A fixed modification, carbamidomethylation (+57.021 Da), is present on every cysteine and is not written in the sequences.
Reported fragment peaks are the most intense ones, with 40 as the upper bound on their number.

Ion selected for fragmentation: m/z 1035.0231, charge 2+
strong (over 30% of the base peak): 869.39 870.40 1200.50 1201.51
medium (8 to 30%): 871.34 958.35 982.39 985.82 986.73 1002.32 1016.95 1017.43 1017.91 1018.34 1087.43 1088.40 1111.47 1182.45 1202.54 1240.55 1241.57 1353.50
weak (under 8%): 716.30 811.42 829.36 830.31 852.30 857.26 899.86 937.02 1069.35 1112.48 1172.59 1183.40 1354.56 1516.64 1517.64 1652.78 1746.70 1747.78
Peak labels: y7+ at 869.39 | y8+ +I at 982.39 | y9+ +E at 1111.47 | y10+ +E at 1240.55 | y11+ +L at 1353.50 | y12+ +Y at 1516.64 | b6+ at 716.30 | b7+ +L at 829.36 | b8+ +E at 958.35 | b9+ +E at 1087.43 | b10+ +I at 1200.50 | b14+ at 1652.78 | y7-NH3+ at 852.30 | b7-H2O+ at 811.42 | b9-H2O+ at 1069.35 | b10-H2O+ at 1182.45 | a10+ at 1172.59 | b7+ iso1 at 830.31 | y7+ iso1 at 870.40 | b9+ iso1 at 1088.40 | y9+ iso1 at 1112.48 | b10+ iso1 at 1201.51 | y10+ iso1 at 1241.57 | y11+ iso1 at 1354.56 | y12+ iso1 at 1517.64
Interpretation: HSVTQYLEEIPQQVQNR - fairly confident, 90%
Molecular formula: C89H141N27O30; Error: -1.0 ppm; Intensity explained: 78%; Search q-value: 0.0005; Protein match: General transcription and DNA repair factor IIH subunit TFB2 (TFB2, Q02939); Organism: Saccharomyces cerevisiae; Residues whose order the peaks leave open: H1-Q5, P11-V14, Q15-R17

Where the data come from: In terms of species, the sample is from Saccharomyces cerevisiae. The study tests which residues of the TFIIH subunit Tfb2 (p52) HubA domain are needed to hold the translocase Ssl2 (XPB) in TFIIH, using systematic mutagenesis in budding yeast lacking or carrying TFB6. Experimental condition: material: Rad3-protein A immunoprecipitate (TFIIH) from whole-cell extract; medium: CSM minus leucine; extract: IgG pull-down, TEV elution, trypsin digest. The sample was digested using trypsin. The peptides were measured on Orbitrap Eclipse. Fragment m/z values are accurate only to about 0.5.